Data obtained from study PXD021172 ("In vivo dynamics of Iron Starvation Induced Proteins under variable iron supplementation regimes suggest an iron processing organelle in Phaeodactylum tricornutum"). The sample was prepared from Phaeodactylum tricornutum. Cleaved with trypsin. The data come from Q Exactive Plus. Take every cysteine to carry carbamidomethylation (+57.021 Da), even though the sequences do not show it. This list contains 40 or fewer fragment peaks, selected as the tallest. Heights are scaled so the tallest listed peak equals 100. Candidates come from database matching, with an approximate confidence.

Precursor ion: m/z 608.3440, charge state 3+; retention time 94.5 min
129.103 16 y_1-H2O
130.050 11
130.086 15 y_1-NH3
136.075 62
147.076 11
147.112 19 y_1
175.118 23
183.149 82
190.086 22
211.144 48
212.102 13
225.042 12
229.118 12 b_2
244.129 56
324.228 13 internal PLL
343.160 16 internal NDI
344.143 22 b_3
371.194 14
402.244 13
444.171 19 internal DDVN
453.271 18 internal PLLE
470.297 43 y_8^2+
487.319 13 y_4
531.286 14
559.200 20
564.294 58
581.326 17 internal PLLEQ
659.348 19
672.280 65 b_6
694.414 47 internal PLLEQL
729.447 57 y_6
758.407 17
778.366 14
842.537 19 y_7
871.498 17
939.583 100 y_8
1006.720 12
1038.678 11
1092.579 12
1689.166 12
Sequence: IDDVNDIVPLLEQLVK, 0.99
Modified residues: none; Monoisotopic mass: 1822.0088 Da; Backbone bonds with an ion: 8 of 15; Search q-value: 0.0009; Protein match: 60 kDa chaperonin (PTTT1_LOCUS29181, A0A8J9X3L6); Protein positions: 90-105; Protein's organism: Phaeodactylum tricornutum; Observed mass: 1822.010 Da